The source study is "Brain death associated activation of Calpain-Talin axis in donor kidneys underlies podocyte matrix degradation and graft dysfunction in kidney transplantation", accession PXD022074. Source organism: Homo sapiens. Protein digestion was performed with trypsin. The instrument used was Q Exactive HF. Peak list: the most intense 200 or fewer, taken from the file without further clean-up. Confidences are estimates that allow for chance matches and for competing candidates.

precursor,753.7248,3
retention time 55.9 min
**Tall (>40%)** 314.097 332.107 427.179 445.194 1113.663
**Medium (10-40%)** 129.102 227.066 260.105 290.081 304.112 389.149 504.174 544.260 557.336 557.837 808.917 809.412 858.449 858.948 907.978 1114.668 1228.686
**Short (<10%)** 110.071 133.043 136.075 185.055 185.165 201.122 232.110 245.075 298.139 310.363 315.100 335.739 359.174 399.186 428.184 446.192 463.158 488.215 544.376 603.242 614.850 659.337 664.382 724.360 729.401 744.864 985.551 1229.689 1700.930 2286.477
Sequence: [Acetyl]-SDSLVVC[Carbamidomethyl]EVDPELTEKLRK
How sure: fairly high
PTMs: acetylation on the N-terminus and carbamidomethylation on C7
Chemical formula: C96H163N25O35S
Theoretical neutral mass: 2258.1464 Da
Precursor error: +2.7 ppm
Share of listed intensity explained: 88%
Backbone bonds with an ion: 8 of 18
Species: Homo sapiens
Precursor neutral mass: 2258.153 Da
Stretches of unproven order: S1-D2, C7-E8, P11-K19
Annotated peaks: 1113.663 is y9; 557.336 is y9++; 1228.686 is y10; 614.850 is y10++; 664.382 is y11++; 808.917 is y13++; 858.449 is y14++; 907.978 is y15++; 245.075 is b2; 332.107 is b3; 445.194 is b4; 544.260 is b5; 129.102 is y1-H2O; 227.066 is b2-H2O; 314.097 is b3-H2O; 427.179 is b4-H2O; 304.112 is a3; 201.122 is internal SL; 232.110 is internal VC[Carbamidomethyl]-CO; 260.105 is internal VC[Carbamidomethyl]; 290.081 is internal C[Carbamidomethyl]E; 359.174 is internal VVC[Carbamidomethyl]; 389.149 is internal VC[Carbamidomethyl]E; 488.215 is internal VVC[Carbamidomethyl]E; 504.174 is internal C[Carbamidomethyl]EVD; 133.043 is imm. C(cam); 315.100 is b3-H2O M+1; 428.184 is b4-H2O M+1; 557.837 is y9++ M+1; 809.412 is y13++ M+1; 858.948 is y14++ M+1; 1114.668 is y9 M+1; 1229.689 is y10 M+1